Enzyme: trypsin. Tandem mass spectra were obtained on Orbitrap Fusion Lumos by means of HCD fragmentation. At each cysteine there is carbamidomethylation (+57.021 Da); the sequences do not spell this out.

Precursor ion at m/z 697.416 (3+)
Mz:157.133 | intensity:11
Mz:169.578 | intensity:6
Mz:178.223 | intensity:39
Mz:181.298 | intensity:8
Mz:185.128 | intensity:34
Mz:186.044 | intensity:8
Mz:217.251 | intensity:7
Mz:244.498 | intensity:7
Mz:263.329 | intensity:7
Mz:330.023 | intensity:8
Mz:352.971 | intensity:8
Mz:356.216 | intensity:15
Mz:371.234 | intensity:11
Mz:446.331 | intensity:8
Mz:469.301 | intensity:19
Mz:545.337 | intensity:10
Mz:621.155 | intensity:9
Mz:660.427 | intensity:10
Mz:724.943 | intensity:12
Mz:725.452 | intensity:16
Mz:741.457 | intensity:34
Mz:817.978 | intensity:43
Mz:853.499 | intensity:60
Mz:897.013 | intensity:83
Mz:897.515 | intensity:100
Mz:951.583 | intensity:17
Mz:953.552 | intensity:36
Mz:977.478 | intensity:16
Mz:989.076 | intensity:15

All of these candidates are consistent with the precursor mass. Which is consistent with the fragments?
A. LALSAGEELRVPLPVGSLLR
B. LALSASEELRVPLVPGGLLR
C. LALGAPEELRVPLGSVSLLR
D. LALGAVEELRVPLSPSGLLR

Candidate A. Number of matched b and y ions: 12 for A, 6 for B, 4 for C and 5 for D.

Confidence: 99%
Ion assignments: 545.337: y(5), 741.457: y(7), 371.234: y(7) 2+, 951.583: y(9), 660.427: y(12) 2+, 724.943: y(13) 2+, 817.978: y(15) 2+, 853.499: y(16) 2+, 897.013: y(17) 2+, 953.552: y(18) 2+, 989.076: y(19) 2+, 185.128: b(2), 157.133: a(2), 897.515: y(17) 2+ M+1